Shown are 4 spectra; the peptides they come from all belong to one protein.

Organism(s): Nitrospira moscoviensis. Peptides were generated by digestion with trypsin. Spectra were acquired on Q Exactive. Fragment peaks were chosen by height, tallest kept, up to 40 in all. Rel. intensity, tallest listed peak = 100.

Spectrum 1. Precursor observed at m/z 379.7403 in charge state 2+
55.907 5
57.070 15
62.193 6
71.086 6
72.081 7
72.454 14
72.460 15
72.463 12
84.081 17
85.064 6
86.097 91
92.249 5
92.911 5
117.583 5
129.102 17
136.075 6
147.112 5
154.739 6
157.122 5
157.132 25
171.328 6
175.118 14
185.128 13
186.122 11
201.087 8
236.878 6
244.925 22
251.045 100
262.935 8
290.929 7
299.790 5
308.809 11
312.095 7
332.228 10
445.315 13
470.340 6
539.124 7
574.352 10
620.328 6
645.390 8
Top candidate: LAELGKK
Certainty: 98%
Identified fragments:
55.907 5 none
57.070 15 none
62.193 6 none
71.086 6 none
72.081 7 none
72.454 14 none
72.460 15 none
72.463 12 none
84.081 17 imm K-NH3
85.064 6 none
86.097 91 imm L/I
92.249 5 none
92.911 5 none
117.583 5 none
129.102 17 y1-H2O
136.075 6 none
147.112 5 y1
154.739 6 none
157.122 5 none
157.132 25 a2
171.328 6 none
175.118 14 none
185.128 13 b2
186.122 11 none
201.087 8 none
236.878 6 none
244.925 22 none
251.045 100 none
262.935 8 none
290.929 7 none
299.790 5 none
308.809 11 none
312.095 7 none
332.228 10 y3
445.315 13 y4
470.340 6 none
539.124 7 none
574.352 10 y5
620.328 6 none
645.390 8 y6

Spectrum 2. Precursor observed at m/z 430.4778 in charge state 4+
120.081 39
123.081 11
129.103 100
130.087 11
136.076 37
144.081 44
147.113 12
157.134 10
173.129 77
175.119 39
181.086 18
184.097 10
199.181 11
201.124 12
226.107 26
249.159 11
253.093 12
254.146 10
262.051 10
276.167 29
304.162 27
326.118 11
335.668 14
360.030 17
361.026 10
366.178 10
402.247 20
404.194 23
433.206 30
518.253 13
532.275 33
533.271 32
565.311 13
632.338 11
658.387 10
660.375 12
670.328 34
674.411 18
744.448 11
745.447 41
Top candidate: SLHGM(+15.99)KLEFKVEER
Certainty: 99%
Identified fragments:
120.081 39 imm F
123.081 11 none
129.103 100 none
130.087 11 none
136.076 37 none
144.081 44 none
147.113 12 none
157.134 10 none
173.129 77 a2
175.119 39 y1
181.086 18 none
184.097 10 none
199.181 11 none
201.124 12 b2
226.107 26 none
249.159 11 none
253.093 12 none
254.146 10 none
262.051 10 none
276.167 29 none
304.162 27 y2
326.118 11 none
335.668 14 b6^2
360.030 17 none
361.026 10 none
366.178 10 none
402.247 20 none
404.194 23 none
433.206 30 y3
518.253 13 none
532.275 33 y4
533.271 32 none
565.311 13 none
632.338 11 none
658.387 10 none
660.375 12 y5
670.328 34 b6
674.411 18 none
744.448 11 none
745.447 41 none

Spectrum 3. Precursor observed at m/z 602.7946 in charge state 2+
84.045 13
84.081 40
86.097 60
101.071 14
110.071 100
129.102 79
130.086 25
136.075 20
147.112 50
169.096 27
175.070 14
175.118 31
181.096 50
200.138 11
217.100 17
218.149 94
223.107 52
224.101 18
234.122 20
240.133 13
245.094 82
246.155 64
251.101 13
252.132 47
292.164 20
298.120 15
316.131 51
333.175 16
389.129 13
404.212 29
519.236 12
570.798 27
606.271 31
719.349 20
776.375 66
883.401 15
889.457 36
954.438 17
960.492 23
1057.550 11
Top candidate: M(+15.99)PALGLSDADAK
Certainty: 99%
Identified fragments:
84.045 13 none
84.081 40 imm K-NH3
86.097 60 imm L/I
101.071 14 none
110.071 100 none
129.102 79 y1-H2O
130.086 25 y1-NH3
136.075 20 none
147.112 50 y1
169.096 27 internal PA
175.070 14 none
175.118 31 none
181.096 50 b2-CH4SO
200.138 11 y2-H2O
217.100 17 a2
218.149 94 y2
223.107 52 none
224.101 18 none
234.122 20 none
240.133 13 none
245.094 82 b2
246.155 64 none
251.101 13 none
252.132 47 b3-CH4SO
292.164 20 none
298.120 15 b3-H2O
316.131 51 b3
333.175 16 y3
389.129 13 internal SDAD
404.212 29 y4
519.236 12 y5
570.798 27 parent-CH4SO^2
606.271 31 y6
719.349 20 y7
776.375 66 y8
883.401 15 none
889.457 36 y9
954.438 17 none
960.492 23 y10
1057.550 11 y11

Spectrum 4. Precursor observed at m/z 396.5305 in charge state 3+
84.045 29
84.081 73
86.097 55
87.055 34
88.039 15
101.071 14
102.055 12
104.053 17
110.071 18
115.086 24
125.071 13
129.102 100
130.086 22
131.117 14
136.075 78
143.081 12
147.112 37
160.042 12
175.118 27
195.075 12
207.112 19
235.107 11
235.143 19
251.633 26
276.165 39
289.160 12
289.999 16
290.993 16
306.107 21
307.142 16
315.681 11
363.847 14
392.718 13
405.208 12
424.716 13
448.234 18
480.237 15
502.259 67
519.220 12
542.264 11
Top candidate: NPQAM(+15.99)KPETR
Certainty: 99%
Identified fragments:
84.045 29 imm E-H2O
84.081 73 imm K-NH3
86.097 55 none
87.055 34 a1
88.039 15 none
101.071 14 imm Q
102.055 12 imm E
104.053 17 imm M
110.071 18 none
115.086 24 none
125.071 13 none
129.102 100 none
130.086 22 none
131.117 14 none
136.075 78 none
143.081 12 none
147.112 37 none
160.042 12 none
175.118 27 y1
195.075 12 b2-NH3
207.112 19 none
235.107 11 none
235.143 19 none
251.633 26 y4^2
276.165 39 y2
289.160 12 none
289.999 16 none
290.993 16 none
306.107 21 none
307.142 16 none
315.681 11 y5^2
363.847 14 none
392.718 13 y7-CH4SO^2
405.208 12 y3
424.716 13 y7^2
448.234 18 none
480.237 15 y8-NH3^2
502.259 67 y4
519.220 12 none
542.264 11 none

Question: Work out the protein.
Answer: Putative dihem cytochrome c (NITMOv2_0741, A0A0K2G990).

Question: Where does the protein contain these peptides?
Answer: SLHGMKLEFKVEER (132-145), LAELGKK (239-245), NPQAMKPETR (288-297), MPALGLSDADAK (298-309).

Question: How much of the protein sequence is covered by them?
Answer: 13%, that is 43 of 333 residues.